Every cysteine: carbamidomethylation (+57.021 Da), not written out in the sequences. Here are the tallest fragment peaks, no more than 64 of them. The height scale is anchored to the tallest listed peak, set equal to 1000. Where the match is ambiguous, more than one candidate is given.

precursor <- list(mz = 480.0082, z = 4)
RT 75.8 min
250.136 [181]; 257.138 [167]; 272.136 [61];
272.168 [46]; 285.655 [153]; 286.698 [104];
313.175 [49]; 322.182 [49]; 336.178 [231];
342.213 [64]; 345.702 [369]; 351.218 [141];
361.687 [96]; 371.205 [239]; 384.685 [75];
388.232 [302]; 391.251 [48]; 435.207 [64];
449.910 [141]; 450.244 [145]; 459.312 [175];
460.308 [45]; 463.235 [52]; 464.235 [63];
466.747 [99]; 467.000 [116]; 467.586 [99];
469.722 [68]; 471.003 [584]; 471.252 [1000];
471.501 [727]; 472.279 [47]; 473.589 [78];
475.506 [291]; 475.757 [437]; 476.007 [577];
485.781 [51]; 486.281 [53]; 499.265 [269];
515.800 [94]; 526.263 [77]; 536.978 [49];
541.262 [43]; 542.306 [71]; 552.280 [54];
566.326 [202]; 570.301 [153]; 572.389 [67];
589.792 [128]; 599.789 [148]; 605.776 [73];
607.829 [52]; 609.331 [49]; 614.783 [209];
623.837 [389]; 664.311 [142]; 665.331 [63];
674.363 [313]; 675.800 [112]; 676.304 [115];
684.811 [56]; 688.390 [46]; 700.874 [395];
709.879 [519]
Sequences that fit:
- RDVQATDTSIEELGRVK - 99%
Modifications: none | Molecular formula: C79H137N25O30 | Calculated monoisotopic mass: 1915.9963 Da | Organism: Mus musculus | Order taken from the database: R1-D2, I10-E11, L13-K17
Peak identities:
m/z 572.389: y5
m/z 286.698: y5^2
m/z 351.218: y6^2
m/z 472.279: y8^2
m/z 515.800: y9^2
m/z 566.326: y10^2
m/z 623.837: y11^2
m/z 674.363: y12^2
m/z 449.910: y12^3
m/z 709.879: y13^2
m/z 473.589: y13^3
m/z 272.136: b2
m/z 371.205: b3
m/z 499.265: b4
m/z 250.136: b4^2
m/z 570.301: b5
m/z 285.655: b5^2
m/z 336.178: b6^2
m/z 342.213: y6-H2O^2
m/z 700.874: y13-H2O^2
m/z 384.685: b7-H2O^2
m/z 435.207: b8-H2O^2
m/z 599.789: b11-H2O^2
m/z 664.311: b12-H2O^2
m/z 542.306: a5
m/z 475.506: p-H2O^4
m/z 450.244: y12^3 13C
m/z 475.757: p-H2O^4 13C
m/z 476.007: p-H2O^4 13C2

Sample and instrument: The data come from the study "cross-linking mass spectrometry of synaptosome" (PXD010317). Sample: Mus musculus. Digestion of the proteins employed trypsin. The mass spectrometer used was LTQ Orbitrap Elite, with CID as the fragmentation method.